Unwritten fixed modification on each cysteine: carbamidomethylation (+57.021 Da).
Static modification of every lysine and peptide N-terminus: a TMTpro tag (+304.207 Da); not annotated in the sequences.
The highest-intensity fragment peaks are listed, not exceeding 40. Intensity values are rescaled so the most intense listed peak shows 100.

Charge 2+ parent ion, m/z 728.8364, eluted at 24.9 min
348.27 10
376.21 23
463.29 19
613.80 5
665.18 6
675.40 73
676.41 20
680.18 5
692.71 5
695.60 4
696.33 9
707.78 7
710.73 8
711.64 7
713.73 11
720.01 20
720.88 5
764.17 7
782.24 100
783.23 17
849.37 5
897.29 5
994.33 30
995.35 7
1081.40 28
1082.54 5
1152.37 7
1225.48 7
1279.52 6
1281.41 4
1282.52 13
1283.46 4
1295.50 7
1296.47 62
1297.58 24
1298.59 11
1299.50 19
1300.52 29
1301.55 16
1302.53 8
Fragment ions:
- 348.27: a1
- 376.21: b1
- 463.29: b2
- 675.40: b4
- 676.41: b4 isotope
- 720.01: precursor-H2O 2+
- 764.17: y7-H2O
- 782.24: y7
- 783.23: y7 isotope
- 849.37: b6
- 897.29: y8
- 994.33: y9
- 995.35: y9 isotope
- 1081.40: y10
- 1082.54: y10 isotope
- 1282.52: b10
- 1283.46: b10 isotope
Proposed peptide: ASPDSSSCGER
ID confidence: 99%
Molecular formula: C50[13C]7H94N16[15N]2O24S; Monoisotopic mass: 1455.6585 Da; Precursor mass error: -0.1 ppm; Bonds covered: 6 of 10; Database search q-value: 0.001; Observed mass: 1455.658 Da

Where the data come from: The sample is from Homo sapiens. Conditions of this sample: strain: HEK293; material: streptavidin pulldown of cell lysate; extract: biotinylated proteins (BASU proximity labelling, streptavidin enrichment); mixed conditions: ZIKV sfRNA-BoxB or control RNA motif, Zika virus or mock infection. Digestion: trypsin. MS2 spectra: CID, acquired on Q Exactive HF. MS2 resolution: low (0.5 m/z tolerance).